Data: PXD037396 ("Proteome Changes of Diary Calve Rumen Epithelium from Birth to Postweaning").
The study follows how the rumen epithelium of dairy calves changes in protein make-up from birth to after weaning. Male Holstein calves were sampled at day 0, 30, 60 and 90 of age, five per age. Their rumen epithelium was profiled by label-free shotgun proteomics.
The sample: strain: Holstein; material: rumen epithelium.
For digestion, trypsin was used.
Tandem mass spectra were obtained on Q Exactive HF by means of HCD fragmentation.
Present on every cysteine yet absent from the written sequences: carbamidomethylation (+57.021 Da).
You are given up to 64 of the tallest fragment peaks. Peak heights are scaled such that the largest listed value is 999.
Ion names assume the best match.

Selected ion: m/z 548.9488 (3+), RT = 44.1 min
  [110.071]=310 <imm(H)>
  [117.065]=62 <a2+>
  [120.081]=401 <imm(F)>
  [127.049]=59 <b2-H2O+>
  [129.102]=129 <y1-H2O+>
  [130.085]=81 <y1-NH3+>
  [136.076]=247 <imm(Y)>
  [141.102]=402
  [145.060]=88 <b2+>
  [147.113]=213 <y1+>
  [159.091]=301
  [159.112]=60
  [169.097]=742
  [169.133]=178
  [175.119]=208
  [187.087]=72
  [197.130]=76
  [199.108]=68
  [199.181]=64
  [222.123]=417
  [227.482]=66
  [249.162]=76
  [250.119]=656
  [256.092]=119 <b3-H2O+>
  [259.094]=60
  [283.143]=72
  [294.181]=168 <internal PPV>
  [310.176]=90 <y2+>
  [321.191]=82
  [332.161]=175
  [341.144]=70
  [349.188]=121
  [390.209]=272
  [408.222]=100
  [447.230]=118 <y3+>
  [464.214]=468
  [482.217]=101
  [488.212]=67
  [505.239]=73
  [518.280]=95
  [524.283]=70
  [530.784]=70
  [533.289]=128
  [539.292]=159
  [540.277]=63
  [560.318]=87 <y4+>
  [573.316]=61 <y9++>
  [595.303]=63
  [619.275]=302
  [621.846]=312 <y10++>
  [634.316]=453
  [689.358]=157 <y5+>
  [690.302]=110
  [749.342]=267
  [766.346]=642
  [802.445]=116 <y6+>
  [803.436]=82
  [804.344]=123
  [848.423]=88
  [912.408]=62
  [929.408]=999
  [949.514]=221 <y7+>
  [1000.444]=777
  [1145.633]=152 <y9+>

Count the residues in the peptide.
The peptide has 14 residues.

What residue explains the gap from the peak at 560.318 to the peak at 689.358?
The observed gap, 129.040, agrees with the residue mass of glutamate (E), 129.043.

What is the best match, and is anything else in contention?
GSEEPPVFLEIHYK
Match confidence: firm
Next best: nothing close

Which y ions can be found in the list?
y1, y2, y3, y4, y5, y6, y7, y9 and y10.

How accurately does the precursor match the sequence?
The m/z should be 548.9471 in theory, so the error is +3.1 ppm.

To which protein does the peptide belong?
Cytosol aminopeptidase (LAP3, P00727), residues 254 to 267.